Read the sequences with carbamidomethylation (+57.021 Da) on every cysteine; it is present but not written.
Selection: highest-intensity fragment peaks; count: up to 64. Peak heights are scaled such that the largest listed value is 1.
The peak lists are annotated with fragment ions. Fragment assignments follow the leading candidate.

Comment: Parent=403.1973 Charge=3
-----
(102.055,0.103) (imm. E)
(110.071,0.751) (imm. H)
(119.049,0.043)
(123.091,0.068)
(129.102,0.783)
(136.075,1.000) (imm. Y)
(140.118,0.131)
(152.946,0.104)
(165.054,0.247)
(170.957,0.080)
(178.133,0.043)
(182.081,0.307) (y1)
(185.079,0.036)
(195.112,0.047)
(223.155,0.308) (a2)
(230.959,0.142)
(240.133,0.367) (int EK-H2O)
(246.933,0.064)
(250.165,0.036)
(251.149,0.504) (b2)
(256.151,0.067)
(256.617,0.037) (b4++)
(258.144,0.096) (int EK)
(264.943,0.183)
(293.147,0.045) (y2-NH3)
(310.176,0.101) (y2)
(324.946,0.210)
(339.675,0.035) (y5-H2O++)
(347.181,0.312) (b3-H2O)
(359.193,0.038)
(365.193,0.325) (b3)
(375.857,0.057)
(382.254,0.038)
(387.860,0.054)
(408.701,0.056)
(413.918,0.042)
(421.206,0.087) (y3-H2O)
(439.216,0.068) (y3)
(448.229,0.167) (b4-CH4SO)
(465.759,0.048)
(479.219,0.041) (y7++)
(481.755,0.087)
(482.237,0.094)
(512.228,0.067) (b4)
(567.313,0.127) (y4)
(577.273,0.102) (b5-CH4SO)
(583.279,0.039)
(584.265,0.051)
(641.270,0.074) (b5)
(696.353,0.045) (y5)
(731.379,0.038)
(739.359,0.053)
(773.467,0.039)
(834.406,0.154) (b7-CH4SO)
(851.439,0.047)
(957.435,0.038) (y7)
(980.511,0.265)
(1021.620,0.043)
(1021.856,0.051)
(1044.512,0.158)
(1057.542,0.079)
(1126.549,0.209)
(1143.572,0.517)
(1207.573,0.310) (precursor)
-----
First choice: HLNM[Oxidation]EKEKY (almost certain)
Formula: C52H82N14O17S; Mass error: -0.2 ppm; Explained intensity: 56%; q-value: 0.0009; Protein match: Probable JmjC domain-containing histone demethylation protein 2C (JMJD1C, Q15652); Residues: 588-596; Observed mass: 1206.570 Da; Residues the ladder does not order: H1-L2

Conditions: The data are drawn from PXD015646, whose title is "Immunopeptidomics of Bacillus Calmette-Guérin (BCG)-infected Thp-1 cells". Recorded for this sample: organism: Homo sapiens infected with Mycobacterium bovis BCG; strain: THP-1; material: macrophage-like cells (PMA-differentiated); treatment: infection with BCG-GFP; extract: HLA class I-bound peptides (W6/32 immunoprecipitation); fraction: pooled even HPLC fractions. The peptides were analyzed without enzymatic digestion. Data acquired on Orbitrap Fusion Lumos.